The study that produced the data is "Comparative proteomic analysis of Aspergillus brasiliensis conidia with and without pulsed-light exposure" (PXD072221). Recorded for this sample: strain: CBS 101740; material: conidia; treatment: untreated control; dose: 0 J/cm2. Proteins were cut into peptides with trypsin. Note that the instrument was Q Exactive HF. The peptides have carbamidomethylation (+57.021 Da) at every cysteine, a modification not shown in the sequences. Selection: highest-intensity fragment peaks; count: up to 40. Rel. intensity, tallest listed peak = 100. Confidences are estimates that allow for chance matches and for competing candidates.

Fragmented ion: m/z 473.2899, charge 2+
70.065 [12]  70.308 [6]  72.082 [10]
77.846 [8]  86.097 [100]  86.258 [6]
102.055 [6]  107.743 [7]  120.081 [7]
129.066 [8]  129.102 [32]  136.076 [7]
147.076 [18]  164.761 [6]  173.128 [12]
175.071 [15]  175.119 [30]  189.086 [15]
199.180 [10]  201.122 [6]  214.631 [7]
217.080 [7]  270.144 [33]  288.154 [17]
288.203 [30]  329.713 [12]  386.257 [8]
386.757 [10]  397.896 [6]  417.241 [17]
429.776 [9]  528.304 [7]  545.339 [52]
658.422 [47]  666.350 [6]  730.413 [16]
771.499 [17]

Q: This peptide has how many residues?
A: 8 amino acid residues.

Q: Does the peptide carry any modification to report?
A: The answer is no.

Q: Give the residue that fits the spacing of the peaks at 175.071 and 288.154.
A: Measured gap 113.083 versus residue mass 113.084: a match to leucine or isoleucine (L/I).

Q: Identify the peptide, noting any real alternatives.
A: {"SSIIKELR": 0.99}

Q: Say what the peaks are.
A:
* 175.119 = y1 +R
* 288.203 = y2 +L
* 417.241 = y3 +E
* 545.339 = y4 +K
* 658.422 = y5 +I
* 329.713 = y5²⁺
* 771.499 = y6 +I
* 386.257 = y6²⁺
* 429.776 = y7²⁺ +S
* 175.071 = b2 +SS
* 288.154 = b3 +I
* 528.304 = y4-NH3
* 270.144 = b3-H2O
* 147.076 = a2
* 173.128 = int SI-CO
* 201.122 = int SI
* 86.097 = imm L/I
* 102.055 = imm E

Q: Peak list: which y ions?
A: y1, y2, y3, y4, y5, y6 and y7.